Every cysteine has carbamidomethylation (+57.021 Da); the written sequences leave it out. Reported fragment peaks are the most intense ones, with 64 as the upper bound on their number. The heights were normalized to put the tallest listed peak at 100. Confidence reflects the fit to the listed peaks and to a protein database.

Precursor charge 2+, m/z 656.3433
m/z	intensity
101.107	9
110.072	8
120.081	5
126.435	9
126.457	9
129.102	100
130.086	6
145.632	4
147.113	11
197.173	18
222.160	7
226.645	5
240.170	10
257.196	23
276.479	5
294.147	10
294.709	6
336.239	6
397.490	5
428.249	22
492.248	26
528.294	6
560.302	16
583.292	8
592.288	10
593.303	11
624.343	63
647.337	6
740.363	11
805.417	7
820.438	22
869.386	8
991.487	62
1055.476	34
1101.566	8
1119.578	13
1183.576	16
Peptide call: KKWEFTPTM[Oxidation]K (99%)
Modifications: oxidation on M9; Molecular formula: C61H94N14O16S; Monoisotopic mass: 1310.6693 Da; Bond coverage: 7 of 9; Species: Sordaria macrospora; Residues the ladder does not order: W3-E4, P7-T8
What each peak is: 101.107: a1+ | 120.081: imm F | 129.102: y1-H2O+ | 130.086: y1-NH3+ | 147.113: y1+ | 240.170: b2-NH3+ | 257.196: b2+ | 294.147: y2+ | 428.249: y4-CH4SO+ | 492.248: y4+ | 583.292: b9++ | 592.288: y9++ | 593.303: y5+ | 624.343: prec-CH4SO++ | 647.337: prec-H2O++ | 740.363: y6+ | 820.438: b6+ | 991.487: y8-CH4SO+ | 1055.476: y8+ | 1101.566: b9-CH4SO+ | 1119.578: y9-CH4SO+ | 1183.576: y9+

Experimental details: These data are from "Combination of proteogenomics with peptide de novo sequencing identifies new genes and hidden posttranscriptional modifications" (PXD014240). Taxon: Sordaria macrospora. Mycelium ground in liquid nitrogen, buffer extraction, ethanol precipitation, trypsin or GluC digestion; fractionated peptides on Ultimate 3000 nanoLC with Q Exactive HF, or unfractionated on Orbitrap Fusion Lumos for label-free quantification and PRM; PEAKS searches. The sample: strain: R19027 (wild type); genotype: wild type; genome: PRJNA391581; material: mycelium; time: 7 days; medium: BMM liquid medium; method: trypsin digestion, pH 8. Digested with trypsin.